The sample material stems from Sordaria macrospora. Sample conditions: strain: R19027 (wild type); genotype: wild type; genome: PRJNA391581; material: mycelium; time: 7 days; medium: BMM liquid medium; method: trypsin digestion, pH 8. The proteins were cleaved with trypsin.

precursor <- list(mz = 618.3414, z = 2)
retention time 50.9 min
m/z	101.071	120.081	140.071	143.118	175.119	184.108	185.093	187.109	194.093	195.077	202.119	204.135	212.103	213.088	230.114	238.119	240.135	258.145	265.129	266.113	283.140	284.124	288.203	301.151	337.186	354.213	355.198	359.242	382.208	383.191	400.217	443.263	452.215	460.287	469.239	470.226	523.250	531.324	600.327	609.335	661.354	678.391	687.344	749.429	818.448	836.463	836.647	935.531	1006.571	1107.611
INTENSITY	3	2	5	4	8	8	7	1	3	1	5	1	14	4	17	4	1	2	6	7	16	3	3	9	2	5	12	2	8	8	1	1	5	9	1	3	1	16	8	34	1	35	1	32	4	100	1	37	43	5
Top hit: QTAVSAFATALR
Est. probability: 99%
Modified residues: none | Share of listed intensity explained: 84% | Bonds covered: 11 of 11 | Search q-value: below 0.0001 | Protein: CCT-beta (SMACR_03648, A0A8S9A137) | Measured neutral mass: 1234.668 Da
What each peak is: a1 101.071, F immonium 120.081, y1 175.119, int. VS 187.109, a2 202.119, b2-H2O 212.103, b2-NH3 213.088, b2 230.114, int. AVS-H2O 240.135, int. AVS 258.145, b3-H2O 283.140, b3-NH3 284.124, y2 288.203, b3 301.151, y3 359.242, b4-H2O 382.208, b4-NH3 383.191, b4 400.217, y4-NH3 443.263, y4 460.287, b5-H2O 469.239, b5-NH3 470.226, y5 531.324, prec-H2O 2+ 609.335, y6 678.391, b7-H2O 687.344, y7 749.429, y8-H2O 818.448, y8 836.463, y9 935.531, y10 1006.571, y11 1107.611